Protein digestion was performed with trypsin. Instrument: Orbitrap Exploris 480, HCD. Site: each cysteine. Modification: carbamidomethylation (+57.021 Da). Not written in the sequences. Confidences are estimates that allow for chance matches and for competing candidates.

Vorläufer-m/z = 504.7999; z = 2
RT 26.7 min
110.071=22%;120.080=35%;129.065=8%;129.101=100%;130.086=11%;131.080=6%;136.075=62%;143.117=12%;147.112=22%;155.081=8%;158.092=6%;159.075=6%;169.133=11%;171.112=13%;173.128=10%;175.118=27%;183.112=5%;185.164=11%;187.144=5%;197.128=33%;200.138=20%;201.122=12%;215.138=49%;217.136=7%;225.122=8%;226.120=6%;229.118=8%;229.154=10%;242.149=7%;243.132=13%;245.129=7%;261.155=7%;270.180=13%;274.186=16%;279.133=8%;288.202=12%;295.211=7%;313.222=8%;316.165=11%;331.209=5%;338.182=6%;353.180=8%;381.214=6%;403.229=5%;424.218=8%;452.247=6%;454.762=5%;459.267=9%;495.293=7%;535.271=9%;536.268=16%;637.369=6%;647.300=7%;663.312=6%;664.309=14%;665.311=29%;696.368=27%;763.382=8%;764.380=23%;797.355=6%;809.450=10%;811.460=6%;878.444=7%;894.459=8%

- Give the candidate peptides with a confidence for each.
  AKLPFAYAK - 99%

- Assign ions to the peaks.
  {"129.101": "y1-H2O", "136.075": "imm. Y", "120.080": "imm. F", "197.128": "b4-NH3^2+", "696.368": "y6", "147.112": "y1", "200.138": "b2", "201.122": "y2-NH3", "130.086": "y1-NH3", "316.165": "internal-PFA", "809.450": "y7", "313.222": "b3", "295.211": "b3-H2O", "452.247": "y4", "381.214": "y3", "183.112": "b2-NH3"}

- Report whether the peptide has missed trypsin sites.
  n = 1; after K2.

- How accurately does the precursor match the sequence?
  Expected m/z 504.7975; deviation +4.8 ppm.

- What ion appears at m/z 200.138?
  Peak m/z 200.138 -> b2: the first 2 residues (AK), charge 1+.

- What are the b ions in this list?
  b2 and b3.